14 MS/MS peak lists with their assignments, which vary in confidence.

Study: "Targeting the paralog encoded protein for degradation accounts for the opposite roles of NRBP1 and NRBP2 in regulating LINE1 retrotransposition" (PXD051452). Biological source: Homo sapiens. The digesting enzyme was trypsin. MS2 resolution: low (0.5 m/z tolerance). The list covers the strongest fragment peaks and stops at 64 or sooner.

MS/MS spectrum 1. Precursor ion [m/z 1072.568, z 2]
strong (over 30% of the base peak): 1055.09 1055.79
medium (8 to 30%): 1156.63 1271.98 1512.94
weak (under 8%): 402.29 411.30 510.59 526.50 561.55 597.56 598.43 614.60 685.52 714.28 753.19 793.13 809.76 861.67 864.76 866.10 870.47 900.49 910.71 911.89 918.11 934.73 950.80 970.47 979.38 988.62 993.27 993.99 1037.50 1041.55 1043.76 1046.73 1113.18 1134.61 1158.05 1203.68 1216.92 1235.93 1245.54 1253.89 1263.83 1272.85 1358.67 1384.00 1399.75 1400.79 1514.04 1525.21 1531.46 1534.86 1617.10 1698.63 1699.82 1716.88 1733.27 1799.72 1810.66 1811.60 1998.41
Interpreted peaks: 1156.63: y9; 1271.98: y10; 1512.94: y12; 411.30: y3; 1399.75: y11; 970.47: b8-H2O; 510.59: y4; 1400.79: y11 13C; 1272.85: y10 13C; 1514.04: y12 13C; 1716.88: b14-NH3; 1263.83: b10-NH3; 988.62: b8; 864.76: y7; 1134.61: b9-NH3
Best hit: [+42.0106]-QYINAIKDYELQLVTYK
Probability: 70%

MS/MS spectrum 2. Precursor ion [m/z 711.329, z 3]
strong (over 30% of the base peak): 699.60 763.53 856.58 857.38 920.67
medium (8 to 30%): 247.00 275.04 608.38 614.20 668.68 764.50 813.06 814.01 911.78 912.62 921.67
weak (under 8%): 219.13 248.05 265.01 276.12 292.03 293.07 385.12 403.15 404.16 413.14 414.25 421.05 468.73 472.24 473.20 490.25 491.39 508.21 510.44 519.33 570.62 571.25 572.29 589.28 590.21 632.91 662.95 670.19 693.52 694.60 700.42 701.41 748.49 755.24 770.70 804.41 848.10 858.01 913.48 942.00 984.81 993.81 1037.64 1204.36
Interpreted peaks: 856.58: y15++; 920.67: y16++; 763.53: y13++; 813.06: y14++; 911.78: y16-H2O++ or y16-NH3++; 608.38: y16-H2O+++ or y16-NH3+++; 668.68: y17+++; 614.20: y16+++; 275.04: b2-H2O; 403.15: b3-H2O; 589.28: b5-H2O; 670.19: y6; 508.21: b4; 265.01: a2; 421.05: b3; 632.91: y11++; 490.25: b4-H2O; 519.33: y9++; 404.16: b3-H2O 13C
Best hit: [+42.0106]-SYQSVTC[+57.0215]QVTHEGHTVEK
Probability: 80%

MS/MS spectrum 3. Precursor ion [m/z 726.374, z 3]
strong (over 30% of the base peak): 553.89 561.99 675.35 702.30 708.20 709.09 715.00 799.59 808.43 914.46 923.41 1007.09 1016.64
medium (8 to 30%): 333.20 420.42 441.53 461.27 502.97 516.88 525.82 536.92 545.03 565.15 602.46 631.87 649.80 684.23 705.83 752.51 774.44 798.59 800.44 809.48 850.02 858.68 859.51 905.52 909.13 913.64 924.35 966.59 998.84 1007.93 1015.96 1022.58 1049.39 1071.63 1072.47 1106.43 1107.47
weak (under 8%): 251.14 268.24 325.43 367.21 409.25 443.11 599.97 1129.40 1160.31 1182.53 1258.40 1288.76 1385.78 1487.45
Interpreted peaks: 808.43: b14++; 675.35: y6; 923.41: b16++; 561.99: y5; 702.30: b12++; 799.59: b14-H2O++; 553.89: b9++; 1007.09: b18-H2O++; 774.44: y7; 649.80: b11-H2O++; 966.59: b17++; 1015.96: b18++; 1049.39: b8; 1106.43: b9; 850.02: b15-H2O++; 565.15: y11++; 333.20: y3; 461.27: y4; 1071.63: y10; 602.46: b10++; 1385.78: b12-H2O; 443.11: y4-H2O; 268.24: b2-H2O
Best hit: REEEE[+14.0157]FNTGPLSVLTQSVK
Probability: 20%
Alternative assignments: REE[+14.0157]EEFNTGPLSVLTQSVK, probability 20%; REEE[+14.0157]EFNTGPLSVLTQSVK, probability 20%; RE[+14.0157]EEEFNTGPLSVLTQSVK, probability 20%
The doubt is over which residue is modified.

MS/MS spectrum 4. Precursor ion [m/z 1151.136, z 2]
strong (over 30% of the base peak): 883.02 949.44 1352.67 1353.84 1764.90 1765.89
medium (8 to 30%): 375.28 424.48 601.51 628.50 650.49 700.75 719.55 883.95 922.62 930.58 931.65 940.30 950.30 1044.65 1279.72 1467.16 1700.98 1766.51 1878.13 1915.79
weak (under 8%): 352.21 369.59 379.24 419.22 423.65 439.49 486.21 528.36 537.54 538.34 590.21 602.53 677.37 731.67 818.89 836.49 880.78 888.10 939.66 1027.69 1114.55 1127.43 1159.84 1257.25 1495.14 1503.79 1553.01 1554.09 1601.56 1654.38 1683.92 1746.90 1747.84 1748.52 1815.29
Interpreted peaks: 1352.67: y12; 1764.90: y16; 1765.89: y16 13C; 1353.84: y12 13C; 883.02: y16++; 949.44: b8; 1700.98: b15; 601.51: y5; 931.65: b8-H2O; 930.58: y17-H2O++; 1878.13: y17; 424.48: b3; 950.30: b8 13C; 628.50: y11++; 1747.84: y16-NH3; 1553.01: y14; 537.54: b4; 1683.92: b15-NH3; 1746.90: y16-H2O; 1027.69: y9; 939.66: y17++; 1159.84: b10; 602.53: y5 13C; 836.49: b7; 1554.09: y14 13C; 486.21: y4; 538.34: b4 13C
Best hit: YFILPDSLPLDTLLVDVE[+14.0157]PK
Probability: 80%
Alternative assignments: YFILPDSLPLDTLLVD[+14.0157]VEPK, probability 5%
The doubt is over which residue is modified.

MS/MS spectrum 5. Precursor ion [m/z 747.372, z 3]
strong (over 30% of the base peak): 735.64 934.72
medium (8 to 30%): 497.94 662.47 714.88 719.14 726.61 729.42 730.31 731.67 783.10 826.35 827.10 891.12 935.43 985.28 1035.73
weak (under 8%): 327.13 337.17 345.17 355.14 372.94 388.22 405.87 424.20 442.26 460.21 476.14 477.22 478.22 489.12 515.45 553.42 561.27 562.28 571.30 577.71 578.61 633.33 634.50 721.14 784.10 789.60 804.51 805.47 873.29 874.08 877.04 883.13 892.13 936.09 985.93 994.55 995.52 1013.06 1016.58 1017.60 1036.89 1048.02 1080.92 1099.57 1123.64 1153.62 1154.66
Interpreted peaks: 934.72: y18++; 891.12: y17++; 985.28: y19++; 783.10: y15++; 826.35: y16++; 662.47: y12++; 1035.73: y20++; 719.14: y13++; 497.94: y9++; 994.55: y9; 355.14: b4-H2O; 804.51: b9; 571.30: b6-H2O; 805.47: b9 13C; 388.22: y3; 460.21: b5
Best hit: [+26.0157]-SGTTSESGALSLEPSHIGDLQK
Probability: 85%
Modified residues: an acetaldehyde adduct on the N-terminus
Bonds covered: 10 of 21

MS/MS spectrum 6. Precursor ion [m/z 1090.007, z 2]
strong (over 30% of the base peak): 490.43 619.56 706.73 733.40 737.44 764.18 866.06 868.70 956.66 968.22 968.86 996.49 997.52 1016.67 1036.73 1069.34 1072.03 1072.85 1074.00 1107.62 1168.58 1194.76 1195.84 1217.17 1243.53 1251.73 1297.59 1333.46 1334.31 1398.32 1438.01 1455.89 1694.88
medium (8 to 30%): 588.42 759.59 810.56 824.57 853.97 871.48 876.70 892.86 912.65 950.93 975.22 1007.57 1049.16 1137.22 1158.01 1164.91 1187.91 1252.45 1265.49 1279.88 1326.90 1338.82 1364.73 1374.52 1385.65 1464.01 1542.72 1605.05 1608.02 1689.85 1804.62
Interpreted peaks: 1168.58: y10; 968.86: y8 or y16++; 1694.88: y14; 1297.59: y11; 619.56: y5; 706.73: y6; 490.43: y4; 1689.85: b14; 1542.72: b13-H2O; 1326.90: b11; 1608.02: y13; 912.65: y15++
Best hit: IEIESFYEGE[+14.0157]DFSETLTR
Probability: 75%
Alternative assignments: IEIESFYE[+14.0157]GEDFSETLTR, probability 10%
The doubt is over which residue is modified.

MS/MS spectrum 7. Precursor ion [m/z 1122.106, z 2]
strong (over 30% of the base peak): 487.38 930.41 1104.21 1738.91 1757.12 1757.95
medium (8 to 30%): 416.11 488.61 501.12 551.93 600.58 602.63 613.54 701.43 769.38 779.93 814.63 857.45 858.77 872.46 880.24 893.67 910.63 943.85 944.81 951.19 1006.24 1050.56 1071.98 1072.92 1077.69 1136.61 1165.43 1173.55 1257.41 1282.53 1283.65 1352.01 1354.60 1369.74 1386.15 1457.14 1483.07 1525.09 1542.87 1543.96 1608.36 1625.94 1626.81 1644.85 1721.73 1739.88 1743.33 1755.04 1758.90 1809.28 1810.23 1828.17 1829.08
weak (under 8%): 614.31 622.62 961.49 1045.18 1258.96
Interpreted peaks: 487.38: y4; 1738.91: b16-H2O; 930.41: y17++; 1757.12: b16; 1757.95: b16 13C; 1739.88: b16-H2O 13C; 1543.96: b14 13C; 1542.87: b14; 701.43: y6; 600.58: y5; 858.77: b8; 416.11: y3; 1829.08: b17 13C; 814.63: y7; 1626.81: b15-NH3; 1828.17: b17; 769.38: b7-H2O; 943.85: y8; 1625.94: b15-H2O; 1457.14: y13; 622.62: b6-H2O
Best hit: [+42.0106]-LQTPASFAQSVQELTIALQR
Probability: 90%
Modified residues: acetylation on the N-terminus
Bonds covered: 9 of 19

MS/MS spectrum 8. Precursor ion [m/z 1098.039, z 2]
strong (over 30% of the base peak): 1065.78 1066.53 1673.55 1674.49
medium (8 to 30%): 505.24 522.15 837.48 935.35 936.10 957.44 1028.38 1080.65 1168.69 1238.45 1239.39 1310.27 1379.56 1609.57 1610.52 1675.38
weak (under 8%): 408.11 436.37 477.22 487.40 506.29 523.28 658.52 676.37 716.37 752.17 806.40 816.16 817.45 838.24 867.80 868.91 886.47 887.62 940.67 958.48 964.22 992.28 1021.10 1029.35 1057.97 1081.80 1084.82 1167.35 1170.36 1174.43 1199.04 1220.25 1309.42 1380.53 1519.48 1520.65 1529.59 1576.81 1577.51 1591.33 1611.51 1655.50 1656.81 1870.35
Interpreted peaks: 1673.55: y15; 1674.49: y15 13C; 1238.45: y10; 837.48: y15++; 505.24: b6-NH3; 1028.38: y8; 1379.56: b15; 1239.39: y10 13C; 935.35: y17++; 522.15: b6; 957.44: b11; 816.16: y6; 1380.53: b15 13C; 1167.35: b13; 1309.42: y11; 886.47: b10; 1656.81: y15-NH3; 1576.81: y14; 958.48: b11 13C; 1519.48: y13; 676.37: b8; 1029.35: y8 13C; 1021.10: y19++; 523.28: b6 13C; 887.62: b10 13C; 1520.65: y13 13C
Best hit: GPGNPVPGPLAPLPDYM[+15.9949]SE[+14.0157]EK
Probability: 45%
Alternative assignments: GPGNPVPGPLAPLPDYM[+15.9949]SEE[+14.0157]K, probability 45%
The doubt is over which residue is modified.

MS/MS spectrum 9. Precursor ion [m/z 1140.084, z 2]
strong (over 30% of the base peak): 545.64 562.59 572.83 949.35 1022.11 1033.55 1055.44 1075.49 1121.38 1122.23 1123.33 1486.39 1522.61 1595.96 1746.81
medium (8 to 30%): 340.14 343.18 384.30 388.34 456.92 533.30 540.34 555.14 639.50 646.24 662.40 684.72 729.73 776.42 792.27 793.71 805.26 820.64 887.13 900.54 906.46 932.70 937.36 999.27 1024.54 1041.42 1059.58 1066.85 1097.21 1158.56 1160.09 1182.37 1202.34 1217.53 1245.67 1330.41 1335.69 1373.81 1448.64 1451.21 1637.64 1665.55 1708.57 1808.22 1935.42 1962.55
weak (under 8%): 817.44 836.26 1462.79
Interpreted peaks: 949.35: y8; 1746.81: b17; 1595.96: y14; 533.30: y4; 1059.58: b10; 646.24: y5; 1041.42: b10-H2O; 1448.64: y13; 1335.69: y12; 776.42: y6-NH3; 1330.41: b13; 817.44: b16++
Best hit: ISDGVVLFIDAAEGVM[+15.9949]LNTE[+14.0157]R
Probability: 85%
Modified residues: oxidation on M16 and methylation on E20
Bonds covered: 7 of 20

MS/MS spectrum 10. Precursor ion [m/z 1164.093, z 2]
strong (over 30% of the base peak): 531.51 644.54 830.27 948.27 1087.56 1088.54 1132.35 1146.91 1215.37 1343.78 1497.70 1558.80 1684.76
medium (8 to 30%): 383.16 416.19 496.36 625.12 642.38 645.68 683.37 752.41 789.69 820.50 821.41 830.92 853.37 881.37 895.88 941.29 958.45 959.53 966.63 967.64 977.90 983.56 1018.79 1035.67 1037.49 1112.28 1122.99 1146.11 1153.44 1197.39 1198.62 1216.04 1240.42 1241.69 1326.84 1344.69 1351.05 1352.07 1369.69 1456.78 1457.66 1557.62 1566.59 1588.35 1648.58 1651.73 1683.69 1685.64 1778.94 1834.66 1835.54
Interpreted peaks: 644.54: y5; 1343.78: y11; 1087.56: y9; 531.51: y4; 1497.70: b12; 1215.37: y10; 830.27: y7; 1088.54: y9 13C; 967.64: b8-NH3; 1456.78: y12; 1198.62: y10-NH3; 1457.66: y12 13C; 853.37: b7-H2O; 966.63: b8-H2O; 1557.62: y13; 1683.69: b14; 958.45: y8; 1344.69: y11 13C; 383.16: b3-H2O; 1369.69: b11; 1240.42: b10; 1035.67: y17++; 496.36: b4-H2O; 416.19: y3; 1778.94: b15-H2O; 625.12: b5-NH3; 642.38: b5; 1566.59: b13-H2O; 645.68: y5 13C; 752.41: b6-H2O; 959.53: y8 13C
Best hit: EQE[+14.0157]LQQTLQQEQSVLDQLR
Probability: 65%
Alternative assignments: E[+14.0157]QELQQTLQQEQSVLDQLR, probability 25%
The doubt is over which residue is modified.

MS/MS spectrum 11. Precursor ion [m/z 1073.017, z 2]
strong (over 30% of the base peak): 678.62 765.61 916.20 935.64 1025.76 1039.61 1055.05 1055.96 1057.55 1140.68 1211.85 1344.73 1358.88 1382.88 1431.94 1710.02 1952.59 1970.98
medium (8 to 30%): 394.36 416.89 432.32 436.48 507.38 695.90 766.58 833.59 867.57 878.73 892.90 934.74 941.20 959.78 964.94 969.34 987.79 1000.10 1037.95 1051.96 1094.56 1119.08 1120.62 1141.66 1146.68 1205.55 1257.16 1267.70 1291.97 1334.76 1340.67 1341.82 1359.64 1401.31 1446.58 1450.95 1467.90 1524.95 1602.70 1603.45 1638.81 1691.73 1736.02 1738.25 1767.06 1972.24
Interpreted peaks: 1211.85: y12; 765.61: y8; 678.62: y7; 1140.68: y11; 1358.88: y13; 1710.02: b17; 1970.98: b20; 1025.76: y10; 436.48: y4; 1602.70: y15; 987.79: b10-H2O; 1524.95: b15; 878.73: y9; 1141.66: y11 13C; 1467.90: b14; 1767.06: b18; 1267.70: b12; 507.38: y5; 1037.95: y20++; 1120.62: b11; 766.58: y8 13C; 1638.81: b16; 934.74: b9
Best hit: AGTLSITE[+14.0157]FADM[+15.9949]LSGNAGGFR
Probability: 85%
Modified residues: methylation on E8 and oxidation on M12
Bonds covered: 14 of 20

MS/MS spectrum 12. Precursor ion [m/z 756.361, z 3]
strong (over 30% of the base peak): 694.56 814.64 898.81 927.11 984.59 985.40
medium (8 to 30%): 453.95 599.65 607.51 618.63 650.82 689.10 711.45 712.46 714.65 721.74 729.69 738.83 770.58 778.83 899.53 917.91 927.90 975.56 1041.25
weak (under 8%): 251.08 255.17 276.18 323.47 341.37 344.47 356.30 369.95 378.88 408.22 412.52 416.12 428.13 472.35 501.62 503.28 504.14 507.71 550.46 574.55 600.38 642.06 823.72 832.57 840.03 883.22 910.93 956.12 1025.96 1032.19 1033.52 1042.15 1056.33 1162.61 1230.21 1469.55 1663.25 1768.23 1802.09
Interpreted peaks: 984.59: y18++; 898.81: y16++; 927.11: y17++; 694.56: y19+++; 814.64: y14++; 607.51: y10++; 778.83: y13++; 975.56: y18-H2O++; 618.63: y17+++; 1041.25: y19++; 714.65: y12++; 599.65: y16+++; 712.46: y20-H2O+++ or y20-NH3+++; 711.45: b8; 650.82: y18-H2O+++; 917.91: y17-H2O++; 1032.19: y19-H2O++; 832.57: y7-H2O; 251.08: y4++; 472.35: b5
Best hit: DALDGPAAEAE[+14.0157]PEHSFDGLRR
Probability: 80%

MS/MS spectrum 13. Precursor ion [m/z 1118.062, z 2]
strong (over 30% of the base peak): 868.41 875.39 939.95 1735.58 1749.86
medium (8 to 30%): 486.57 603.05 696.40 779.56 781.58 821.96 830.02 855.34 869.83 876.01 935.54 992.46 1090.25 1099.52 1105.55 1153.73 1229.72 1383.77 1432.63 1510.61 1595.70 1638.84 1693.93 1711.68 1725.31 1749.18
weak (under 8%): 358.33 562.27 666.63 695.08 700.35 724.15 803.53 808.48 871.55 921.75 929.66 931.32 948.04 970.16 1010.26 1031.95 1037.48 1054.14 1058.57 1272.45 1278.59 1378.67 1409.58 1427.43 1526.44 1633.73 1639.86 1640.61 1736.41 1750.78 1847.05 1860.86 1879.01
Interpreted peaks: -
Best hit: no peptide assigned

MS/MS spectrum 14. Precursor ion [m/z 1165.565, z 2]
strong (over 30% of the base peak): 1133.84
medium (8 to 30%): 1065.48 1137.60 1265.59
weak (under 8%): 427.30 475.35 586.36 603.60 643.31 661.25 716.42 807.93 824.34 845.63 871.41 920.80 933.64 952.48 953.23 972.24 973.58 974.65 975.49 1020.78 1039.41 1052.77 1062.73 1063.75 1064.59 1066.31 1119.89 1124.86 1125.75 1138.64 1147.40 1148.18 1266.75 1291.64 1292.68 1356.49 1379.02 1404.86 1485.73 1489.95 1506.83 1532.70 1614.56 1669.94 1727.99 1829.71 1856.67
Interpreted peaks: 1137.60: y10; 1065.48: b9; 1265.59: y11; 1052.77: y18++; 1138.64: y10 13C; 824.34: b7; 845.63: y8; 716.42: y7; 1066.31: b9 13C; 1485.73: b12; 974.65: y9; 807.93: b13++; 1266.75: y11 13C; 975.49: y9 13C; 475.35: y5; 643.31: b6-H2O; 661.25: b6
Best hit: [+26.0157]-AEAESM[+15.9949]YQIKYEELQSLAGK
Probability: 85%
Modified residues: an acetaldehyde adduct on the N-terminus and oxidation on M6
Bonds covered: 9 of 19